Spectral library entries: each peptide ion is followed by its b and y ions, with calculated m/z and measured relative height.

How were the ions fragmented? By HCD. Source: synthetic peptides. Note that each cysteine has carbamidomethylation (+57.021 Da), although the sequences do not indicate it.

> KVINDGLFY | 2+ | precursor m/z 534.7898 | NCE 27
* 182.081 <88> [y1]
* 228.171 <2> [b2]
* 314.177 <2> [b6++]
* 329.150 <53> [y2]
* 341.255 <6> [b3]
* 455.298 <1> [b4]
* 570.325 <4> [b5]
* 627.346 <16> [b6]
* 728.325 <1> [y6]
* 740.430 <100> [b7]
* 887.499 <71> [b8]

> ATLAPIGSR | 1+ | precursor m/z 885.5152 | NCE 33
* 175.119 <100> [y1]
* 262.151 <18> [y2]
* 286.176 <59> [b3]
* 357.213 <59> [b4]
* 454.266 <38> [b5]
* 529.309 <74> [y5]
* 567.350 <15> [b6]
* 600.346 <26> [y6]
* 713.430 <15> [y7]

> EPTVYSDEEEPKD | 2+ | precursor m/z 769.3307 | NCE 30
* 227.103 <4> [b2]
* 262.140 <5> [y2]
* 328.150 <10> [b3]
* 359.193 <51> [y3]
* 427.219 <5> [b4]
* 488.235 <37> [y4]
* 617.278 <8> [y5]
* 704.809 <7> [y12++]
* 746.320 <11> [y6]
* 861.347 <15> [y7]
* 948.379 <65> [y8]
* 1050.426 <6> [b9]
* 1111.443 <100> [y9]
* 1210.511 <11> [y10]
* 1311.559 <11> [y11]

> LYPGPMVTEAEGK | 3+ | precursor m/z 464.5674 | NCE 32
* 147.113 <50> [y1]
* 204.134 <100> [y2]
* 277.155 <55> [b2]
* 333.177 <18> [y3]
* 404.214 <59> [y4]
* 481.237 <86> [y9++]
* 509.747 <14> [y10++]
* 533.257 <16> [y5]
* 558.274 <71> [y11++]
* 634.304 <39> [y6]
* 733.373 <43> [y7]
* 864.413 <43> [y8]
* 961.466 <25> [y9]
* 1018.487 <43> [y10]

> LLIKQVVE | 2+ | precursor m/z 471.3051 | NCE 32
* 148.060 <87> [y1]
* 227.175 <60> [b2]
* 247.129 <28> [y2]
* 298.710 <2> [b5++]
* 340.259 <8> [b3]
* 348.244 <2> [b6++]
* 468.354 <10> [b4]
* 474.256 <9> [y4]
* 596.413 <53> [b5]
* 602.351 <26> [y5]
* 695.481 <100> [b6]
* 715.435 <43> [y6]
* 794.550 <10> [b7]
* 828.519 <9> [y7]

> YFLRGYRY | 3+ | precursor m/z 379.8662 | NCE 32
* 182.081 <5> [y1]
* 338.182 <2> [y2]
* 357.688 <7> [y5++]
* 414.230 <44> [y6++]
* 487.764 <100> [y7++]
* 501.246 <2> [y3]
* 558.267 <19> [y4]
* 637.346 <4> [b5]

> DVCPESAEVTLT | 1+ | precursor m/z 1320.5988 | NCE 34
* 215.103 <14> [b2]
* 233.150 <3> [y2]
* 334.197 <3> [y3]
* 375.133 <100> [b3]
* 472.186 <9> [b4]
* 601.229 <18> [b5]
* 688.261 <18> [b6]
* 759.298 <45> [b7]
* 888.340 <69> [b8]
* 946.473 <8> [y9]
* 987.409 <15> [b9]
* 1088.456 <6> [b10]

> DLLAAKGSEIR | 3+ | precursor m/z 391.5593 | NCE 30
* 175.119 <14> [y1]
* 229.118 <27> [b2]
* 288.203 <32> [y2]
* 342.202 <2> [b3]
* 345.201 <39> [y6++]
* 380.719 <37> [y7++]
* 416.238 <63> [y8++]
* 417.246 <7> [y3]
* 472.780 <54> [y9++]
* 504.278 <10> [y4]
* 561.299 <100> [y5]
* 689.394 <25> [y6]
* 760.431 <24> [y7]
* 831.468 <8> [y8]

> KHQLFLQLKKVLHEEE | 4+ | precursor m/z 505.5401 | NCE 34
* 133.584 <1> [b2++]
* 148.060 <100> [y1]
* 197.614 <5> [b3++]
* 254.156 <7> [b4++]
* 266.161 <23> [b2]
* 277.103 <3> [y2]
* 327.690 <14> [b5++]
* 384.232 <8> [b6++]
* 394.220 <20> [b3]
* 406.146 <3> [y3]
* 422.268 <3> [b10+++]
* 442.230 <3> [y7++]
* 448.261 <7> [b7++]
* 455.929 <4> [y11+++]
* 506.277 <38> [y8++]
* 507.304 <14> [b4]
* 538.672 <4> [b13+++]
* 543.205 <19> [y4]
* 562.819 <11> [y9++]
* 581.686 <5> [b14+++]
* 624.700 <5> [b15+++]
* 626.848 <14> [y10++]
* 631.019 <12> [y15+++]
* 654.372 <12> [b5]
* 656.289 <8> [y5]
* 683.390 <36> [y11++]
* 755.357 <7> [y6]
* 756.925 <16> [y12++]
* 813.467 <4> [y13++]
* 883.452 <11> [y7]
* 1008.599 <3> [b8]
* 1011.547 <5> [y8]
* 1124.631 <4> [y9]

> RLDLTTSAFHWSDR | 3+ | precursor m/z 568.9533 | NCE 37
* 175.119 <42> [y1]
* 270.192 <2> [b2]
* 290.146 <3> [y2]
* 300.179 <4> [b5++]
* 350.662 <45> [y5++]
* 377.178 <31> [y3]
* 385.219 <35> [b3]
* 424.196 <6> [y6++]
* 459.714 <2> [y7++]
* 498.303 <19> [b4]
* 503.230 <4> [y8++]
* 553.754 <1> [y9++]
* 563.257 <100> [y4]
* 571.801 <3> [b10++]
* 599.351 <11> [b5]
* 700.316 <40> [y5]
* 765.870 <1> [b13++]
* 787.431 <15> [b7]
* 847.385 <15> [y6]
* 858.468 <28> [b8]
* 918.422 <6> [y7]
* 1005.536 <24> [b9]
* 1106.501 <3> [y9]
* 1142.595 <2> [b10]